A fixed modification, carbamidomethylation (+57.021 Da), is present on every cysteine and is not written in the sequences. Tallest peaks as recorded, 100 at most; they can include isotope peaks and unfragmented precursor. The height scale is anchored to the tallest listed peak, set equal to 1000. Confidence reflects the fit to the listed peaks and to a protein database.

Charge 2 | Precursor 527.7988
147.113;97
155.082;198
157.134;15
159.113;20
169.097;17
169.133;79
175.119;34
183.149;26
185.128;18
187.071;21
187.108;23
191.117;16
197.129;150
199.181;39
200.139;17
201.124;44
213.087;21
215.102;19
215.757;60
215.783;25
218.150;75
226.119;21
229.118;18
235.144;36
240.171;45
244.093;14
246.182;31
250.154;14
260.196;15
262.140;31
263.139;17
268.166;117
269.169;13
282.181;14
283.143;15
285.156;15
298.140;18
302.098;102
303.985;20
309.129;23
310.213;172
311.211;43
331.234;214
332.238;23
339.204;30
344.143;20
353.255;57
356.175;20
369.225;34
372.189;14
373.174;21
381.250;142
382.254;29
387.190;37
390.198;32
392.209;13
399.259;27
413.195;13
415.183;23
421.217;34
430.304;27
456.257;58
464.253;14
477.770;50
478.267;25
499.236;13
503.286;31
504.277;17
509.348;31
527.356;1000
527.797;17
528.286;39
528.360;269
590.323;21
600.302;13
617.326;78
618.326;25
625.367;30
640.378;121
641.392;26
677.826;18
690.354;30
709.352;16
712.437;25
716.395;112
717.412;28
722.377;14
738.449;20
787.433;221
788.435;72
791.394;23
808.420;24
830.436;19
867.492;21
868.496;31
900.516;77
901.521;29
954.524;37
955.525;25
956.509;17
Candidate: GPIAVNIQDK (99%)
Mods: none; Monoisotopic mass: 1053.5819 Da; Mass error: +1.1 ppm; Explained intensity: 28%; Source protein: Sterol carrier protein 2 (SCP2, P07857); Protein positions: 126-135; Protein's organism: Bos taurus; Order taken from the database: G1-P2
Fragment ions: 787.43 y7+; 155.08 b2+; 381.25 internal PIAV; 268.17 b3+; 716.40 y6+; 147.11 y1+; 617.33 y5+; 900.52 y8+; 788.44 y7+ M+1; 240.17 a3+; 390.20 y3+; 503.29 y4+; 262.14 y2+; 339.20 b4+; 901.52 y8+ M+1; 382.25 internal PIAV M+1; 618.33 y5+ M+1; 373.17 y3-NH3+; 527.80 p++; 285.16 internal AVN; 250.15 b3-H2O+; 372.19 y3-H2O+; 282.18 internal PIA; 269.17 b3+ M+1; 600.30 y5-NH3+
Probably mixed in: ADDILASPPR (2+, m/z 527.78): 175.12 y1+; 187.07 b2+; 302.10 b3+; 369.23 y3+; 415.18 b4+; 456.26 y4+; 640.38 y6+

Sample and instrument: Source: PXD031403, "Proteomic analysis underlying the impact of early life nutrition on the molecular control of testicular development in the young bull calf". The sample is from Bos taurus. Sample conditions: material: testes parenchyma. The enzyme used for digestion was trypsin. Fragmentation was carried out by HCD, with Q Exactive as the instrument.